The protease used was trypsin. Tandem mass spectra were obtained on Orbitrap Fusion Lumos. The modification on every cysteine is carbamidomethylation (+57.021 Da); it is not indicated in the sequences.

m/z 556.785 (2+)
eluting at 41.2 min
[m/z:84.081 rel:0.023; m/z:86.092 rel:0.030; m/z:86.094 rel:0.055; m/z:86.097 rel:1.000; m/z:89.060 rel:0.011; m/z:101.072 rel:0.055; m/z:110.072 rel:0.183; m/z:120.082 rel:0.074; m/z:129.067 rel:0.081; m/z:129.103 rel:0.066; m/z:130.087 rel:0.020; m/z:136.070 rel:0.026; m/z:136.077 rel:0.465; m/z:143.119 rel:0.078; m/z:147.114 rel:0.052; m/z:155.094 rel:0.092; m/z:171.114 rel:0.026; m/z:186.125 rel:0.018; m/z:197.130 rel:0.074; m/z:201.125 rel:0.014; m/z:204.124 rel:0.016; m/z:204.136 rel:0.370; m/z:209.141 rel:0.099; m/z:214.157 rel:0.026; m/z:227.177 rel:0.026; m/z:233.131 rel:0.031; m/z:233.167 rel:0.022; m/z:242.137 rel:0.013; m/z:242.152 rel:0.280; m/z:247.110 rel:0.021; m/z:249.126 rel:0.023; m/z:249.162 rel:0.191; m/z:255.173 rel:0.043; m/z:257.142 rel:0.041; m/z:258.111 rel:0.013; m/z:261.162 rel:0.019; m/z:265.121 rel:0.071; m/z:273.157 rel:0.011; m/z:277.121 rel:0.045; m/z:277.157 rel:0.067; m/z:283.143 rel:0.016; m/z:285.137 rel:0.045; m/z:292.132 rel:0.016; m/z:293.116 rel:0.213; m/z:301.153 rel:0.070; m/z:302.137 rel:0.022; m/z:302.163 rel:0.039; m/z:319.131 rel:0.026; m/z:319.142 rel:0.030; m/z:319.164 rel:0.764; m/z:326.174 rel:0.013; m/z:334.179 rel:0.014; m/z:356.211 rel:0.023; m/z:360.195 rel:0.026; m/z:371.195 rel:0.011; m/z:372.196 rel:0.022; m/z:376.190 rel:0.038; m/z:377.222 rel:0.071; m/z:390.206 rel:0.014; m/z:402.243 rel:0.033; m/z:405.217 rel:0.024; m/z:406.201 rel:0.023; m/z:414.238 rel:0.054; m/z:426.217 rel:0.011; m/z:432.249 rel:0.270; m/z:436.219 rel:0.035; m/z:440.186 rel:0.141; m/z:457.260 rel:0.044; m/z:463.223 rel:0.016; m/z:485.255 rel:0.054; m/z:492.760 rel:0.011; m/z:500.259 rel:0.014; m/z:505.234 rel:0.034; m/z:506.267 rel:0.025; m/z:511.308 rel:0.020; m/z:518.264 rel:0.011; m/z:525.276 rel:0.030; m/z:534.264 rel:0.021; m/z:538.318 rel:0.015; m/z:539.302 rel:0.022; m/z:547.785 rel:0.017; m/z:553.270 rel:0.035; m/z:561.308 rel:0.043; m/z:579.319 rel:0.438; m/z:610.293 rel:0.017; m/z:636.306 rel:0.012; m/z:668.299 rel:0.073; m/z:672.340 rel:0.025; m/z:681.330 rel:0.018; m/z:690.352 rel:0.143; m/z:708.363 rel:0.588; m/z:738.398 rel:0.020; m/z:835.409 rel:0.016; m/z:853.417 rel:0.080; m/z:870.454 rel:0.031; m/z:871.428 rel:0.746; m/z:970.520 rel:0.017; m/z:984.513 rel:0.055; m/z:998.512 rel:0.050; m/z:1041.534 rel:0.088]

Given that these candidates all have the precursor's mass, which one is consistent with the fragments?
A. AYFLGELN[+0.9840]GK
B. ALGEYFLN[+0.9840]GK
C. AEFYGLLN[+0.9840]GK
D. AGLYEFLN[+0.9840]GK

Answer: D
Number of matched b and y ions: 6 for A, 12 for B, 6 for C and 16 for D.

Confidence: 0.99
Ions assigned: 86.097 immonium L/I, 319.164 y3+, 871.428 y7+, 708.363 y6+, 136.077 immonium Y, 579.319 y5+, 204.136 y2+, 242.152 b3+, 432.249 y4+, 293.116 YE internal, 249.162 LY-CO internal, 690.352 y6-H2O+, 440.186 YEF internal, 1041.534 y9+, 129.067 b2+, 853.417 y7-H2O+, 143.119 GL-CO internal, 120.082 immonium F, 265.121 YE-CO internal, 377.222 a4+, 301.153 y3-H2O+, 277.157 LY internal, 129.103 y1-H2O+, 101.072 a2+, 984.513 y8+, 414.238 y4-H2O+, 147.114 y1+, 277.121 EF internal, 376.190 FLN[+0.9840] internal, 436.219 y7++, 553.270 LYEF internal, 505.234 EFLN[+0.9840] internal, 171.114 GL internal, 214.157 a3+, 506.267 a5+, 405.217 b4+, 249.126 EF-CO internal, 84.081 immonium K-NH3, 406.201 LYE internal, 233.167 FL-CO internal, 372.196 EFL-H2O internal, 302.137 y3-NH3+, 534.264 b5+, 130.087 y1-NH3+, 261.162 FL internal, 186.125 y2-H2O+, 681.330 b6+, 547.785 parent-H2O++, 463.223 GLYE internal, 390.206 EFL internal, 334.179 GLY internal, 492.760 y8++